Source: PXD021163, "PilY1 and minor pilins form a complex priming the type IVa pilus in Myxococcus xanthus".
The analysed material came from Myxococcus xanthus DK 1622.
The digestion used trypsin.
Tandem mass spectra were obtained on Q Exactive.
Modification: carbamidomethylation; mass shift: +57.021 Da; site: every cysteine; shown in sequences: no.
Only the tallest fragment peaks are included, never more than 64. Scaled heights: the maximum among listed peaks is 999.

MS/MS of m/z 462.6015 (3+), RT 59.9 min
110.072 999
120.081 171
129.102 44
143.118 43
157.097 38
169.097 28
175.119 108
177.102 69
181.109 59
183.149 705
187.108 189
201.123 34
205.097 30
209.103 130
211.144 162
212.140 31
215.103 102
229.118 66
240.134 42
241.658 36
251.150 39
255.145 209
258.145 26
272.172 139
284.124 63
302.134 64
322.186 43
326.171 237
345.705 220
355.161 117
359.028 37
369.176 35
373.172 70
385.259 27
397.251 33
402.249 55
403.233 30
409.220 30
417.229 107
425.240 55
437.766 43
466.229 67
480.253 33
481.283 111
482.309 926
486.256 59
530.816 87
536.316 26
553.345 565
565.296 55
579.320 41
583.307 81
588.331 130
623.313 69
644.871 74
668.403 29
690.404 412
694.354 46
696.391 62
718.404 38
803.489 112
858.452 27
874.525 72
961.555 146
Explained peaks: 110.072 (immonium H); 169.097 (int. AP); 175.119 (y1); 181.109 (int. HA-CO); 183.149 (a2); 187.108 (int. VS); 201.123 (int. LD-CO); 209.103 (int. HA); 211.144 (b2); 215.103 (int. DV); 229.118 (int. LD); 240.134 (int. VSA-H2O); 241.658 (y4++); 251.150 (int. LH); 255.145 (y2-NH3); 258.145 (int. VSA); 272.172 (y2); 284.124 (int. DVS-H2O); 302.134 (int. DVS); 322.186 (int. ALH); 326.171 (b3); 345.705 (y6++); 373.172 (int. DVSA); 385.259 (y3); 402.249 (y7++); 409.220 (int. SALH); 417.229 (b8++); 425.240 (b4); 437.766 (y8++); 481.283 (y9++); 482.309 (y4); 530.816 (y10++); 536.316 (y5-NH3); 553.345 (y5); 565.296 (b6-H2O); 579.320 (y11-H2O++); 583.307 (b6); 588.331 (y11++); 644.871 (y12++); 690.404 (y6); 696.391 (b7); 803.489 (y7); 874.525 (y8); 961.555 (y9)
Candidate: PLDVSALHAPLPR (confidence 0.99)
Error: -0.0 ppm
Share of listed intensity explained: 87%
Bond coverage: 12 of 12
Taxon: Myxococcus xanthus
Measured neutral mass: 1384.783 Da
Order not fixed by the main ion series: none